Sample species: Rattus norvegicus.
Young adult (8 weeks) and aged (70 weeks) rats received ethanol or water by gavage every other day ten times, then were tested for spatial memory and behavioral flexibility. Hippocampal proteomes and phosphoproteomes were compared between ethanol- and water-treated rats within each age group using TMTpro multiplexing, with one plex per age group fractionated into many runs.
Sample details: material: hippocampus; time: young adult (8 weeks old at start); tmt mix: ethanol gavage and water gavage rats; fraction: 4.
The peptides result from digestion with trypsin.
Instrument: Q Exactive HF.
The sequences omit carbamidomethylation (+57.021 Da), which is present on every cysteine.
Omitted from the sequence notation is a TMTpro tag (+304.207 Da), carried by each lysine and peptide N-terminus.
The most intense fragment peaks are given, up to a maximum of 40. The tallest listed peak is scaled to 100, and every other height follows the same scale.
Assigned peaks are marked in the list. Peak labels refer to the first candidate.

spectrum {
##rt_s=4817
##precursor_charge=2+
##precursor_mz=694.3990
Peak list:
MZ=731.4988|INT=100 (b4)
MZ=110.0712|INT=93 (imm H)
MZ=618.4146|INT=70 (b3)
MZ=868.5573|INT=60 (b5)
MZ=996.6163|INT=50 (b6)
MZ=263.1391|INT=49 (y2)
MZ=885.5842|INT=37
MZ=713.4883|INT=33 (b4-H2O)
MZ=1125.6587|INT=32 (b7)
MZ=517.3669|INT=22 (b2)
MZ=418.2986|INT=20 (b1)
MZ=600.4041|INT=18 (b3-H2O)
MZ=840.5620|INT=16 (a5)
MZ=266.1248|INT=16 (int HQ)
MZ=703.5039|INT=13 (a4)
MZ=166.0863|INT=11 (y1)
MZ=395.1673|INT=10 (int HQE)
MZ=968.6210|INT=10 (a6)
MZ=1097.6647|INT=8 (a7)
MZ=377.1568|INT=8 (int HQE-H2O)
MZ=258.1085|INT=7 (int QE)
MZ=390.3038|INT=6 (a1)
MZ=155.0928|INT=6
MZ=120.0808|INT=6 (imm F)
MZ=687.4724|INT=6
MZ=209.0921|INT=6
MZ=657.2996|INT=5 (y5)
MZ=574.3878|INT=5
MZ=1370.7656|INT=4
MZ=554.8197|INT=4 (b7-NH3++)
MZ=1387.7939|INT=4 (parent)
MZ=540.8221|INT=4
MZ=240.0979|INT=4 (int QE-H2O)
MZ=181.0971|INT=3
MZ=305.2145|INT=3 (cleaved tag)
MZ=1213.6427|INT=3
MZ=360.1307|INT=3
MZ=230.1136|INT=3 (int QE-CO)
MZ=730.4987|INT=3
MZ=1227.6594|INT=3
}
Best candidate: IVTIHQEPF
Conf.: firm
Mods: only the fixed ones
Formula: C59[13C]7H103N13[15N]2O17
Monoisotopic mass: 1386.7832 Da
Mass error: +0.2 ppm
Backbone bonds with an ion: 8 of 8
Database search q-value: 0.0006
Source protein: Glutamate receptor ionotropic, NMDA 1 (Grin1, P35439)
Protein positions: 400-408
Measured neutral mass: 1386.783 Da